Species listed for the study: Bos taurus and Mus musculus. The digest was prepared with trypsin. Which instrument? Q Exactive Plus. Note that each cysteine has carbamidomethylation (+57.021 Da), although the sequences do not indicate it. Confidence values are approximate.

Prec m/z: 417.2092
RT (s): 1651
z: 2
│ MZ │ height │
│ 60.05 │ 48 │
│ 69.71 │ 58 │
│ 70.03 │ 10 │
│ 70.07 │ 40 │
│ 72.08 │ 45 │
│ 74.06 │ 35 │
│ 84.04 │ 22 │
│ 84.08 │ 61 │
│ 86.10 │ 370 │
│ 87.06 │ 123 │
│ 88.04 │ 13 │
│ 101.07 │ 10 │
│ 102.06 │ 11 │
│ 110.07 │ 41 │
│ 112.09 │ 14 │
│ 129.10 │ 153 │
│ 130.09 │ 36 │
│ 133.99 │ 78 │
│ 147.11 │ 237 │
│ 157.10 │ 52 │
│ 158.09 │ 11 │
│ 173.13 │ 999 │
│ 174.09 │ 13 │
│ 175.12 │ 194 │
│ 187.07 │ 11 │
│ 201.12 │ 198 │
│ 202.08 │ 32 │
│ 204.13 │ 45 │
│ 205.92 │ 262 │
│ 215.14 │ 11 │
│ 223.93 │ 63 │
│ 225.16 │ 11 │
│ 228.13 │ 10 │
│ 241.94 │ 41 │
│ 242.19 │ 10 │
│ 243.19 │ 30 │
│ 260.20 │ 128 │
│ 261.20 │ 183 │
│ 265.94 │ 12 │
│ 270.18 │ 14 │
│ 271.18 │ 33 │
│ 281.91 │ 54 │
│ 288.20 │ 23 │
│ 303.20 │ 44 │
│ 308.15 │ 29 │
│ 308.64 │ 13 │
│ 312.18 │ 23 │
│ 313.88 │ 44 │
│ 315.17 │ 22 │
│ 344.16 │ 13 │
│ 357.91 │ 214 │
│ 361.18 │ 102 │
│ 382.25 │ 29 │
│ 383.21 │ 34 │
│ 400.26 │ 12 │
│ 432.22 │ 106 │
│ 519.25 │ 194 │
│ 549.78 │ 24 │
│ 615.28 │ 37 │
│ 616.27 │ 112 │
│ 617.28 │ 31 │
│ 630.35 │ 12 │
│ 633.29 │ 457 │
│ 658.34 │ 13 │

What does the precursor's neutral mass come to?
Multiplying (m/z − 1.00728) by 2 gives a neutral mass of 832.404 Da.

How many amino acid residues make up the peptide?
8 residues.

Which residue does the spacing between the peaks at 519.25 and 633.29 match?
Taking the difference yields 114.04, in agreement with asparagine (N), residue mass 114.04.

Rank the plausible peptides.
{"SLNSAGER": "98%"}

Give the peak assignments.
173.13 (a_2), 633.29 (y_6), 86.10 (L/I immonium), 201.12 (b_2), 175.12 (y_1), 519.25 (y_5), 87.06 (N immonium), 616.27 (y_6-NH3), 432.22 (y_4), 361.18 (y_3), 60.05 (a_1), 615.28 (y_6-H2O), 202.08 (internal-NS), 308.15 (y_6-H2O++), 315.17 (b_3), 84.04 (E-H2O immonium), 112.09 (R-NH3 immonium), 308.64 (y_6-NH3++), 344.16 (y_3-NH3), 174.09 (internal-NS-CO), 102.06 (E immonium), 187.07 (internal-GE), 158.09 (y_1-NH3), 228.13 (internal-LN)